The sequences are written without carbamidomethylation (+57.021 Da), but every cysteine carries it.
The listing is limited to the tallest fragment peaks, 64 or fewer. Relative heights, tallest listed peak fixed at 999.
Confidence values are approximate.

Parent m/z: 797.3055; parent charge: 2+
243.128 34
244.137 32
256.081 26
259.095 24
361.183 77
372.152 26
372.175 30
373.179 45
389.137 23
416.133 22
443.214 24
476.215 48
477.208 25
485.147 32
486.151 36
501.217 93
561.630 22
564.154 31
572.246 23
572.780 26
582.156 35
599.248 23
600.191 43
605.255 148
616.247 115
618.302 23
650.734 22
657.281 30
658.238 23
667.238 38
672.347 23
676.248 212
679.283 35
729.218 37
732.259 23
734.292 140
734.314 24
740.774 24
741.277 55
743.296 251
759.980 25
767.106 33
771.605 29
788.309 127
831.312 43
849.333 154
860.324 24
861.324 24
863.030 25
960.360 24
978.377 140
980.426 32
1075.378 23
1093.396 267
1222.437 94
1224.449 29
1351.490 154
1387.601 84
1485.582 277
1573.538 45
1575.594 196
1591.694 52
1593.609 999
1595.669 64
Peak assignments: 361.183 (y3), 476.215 (y4), 605.255 (y5), 734.292 (y6), 849.333 (y7), 978.377 (y8), 1093.396 (y9), 1222.437 (y10), 1351.490 (y11), 676.248 (y11^2+), 740.774 (y12^2+), 372.175 (b3), 501.217 (b4), 616.247 (b5), 860.324 (b7), 831.312 (y7-18), 960.360 (y8-18), 1075.378 (y9-18), 667.238 (y11-18^2+), 732.259 (y12-17^2+), 788.309 (precursor-18^2+), 1593.609 (precursor), 259.095 (internal EE), 861.324 (b7 iso1)
Ranking:
1. LEEEDEDEEDGER	very strong
Elemental formula: C61H92N16O34; Monoisotopic mass: 1592.5962 Da; Error: +0.2 ppm; Bonds covered: 10 of 12; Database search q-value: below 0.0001; Neutral mass: 1592.596 Da

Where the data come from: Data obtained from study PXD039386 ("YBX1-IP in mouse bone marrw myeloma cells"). Species of origin: Mus musculus. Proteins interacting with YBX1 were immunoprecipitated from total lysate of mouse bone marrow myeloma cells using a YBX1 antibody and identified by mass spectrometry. Proteolysis was carried out with trypsin. Setup: Q Exactive HF, CID.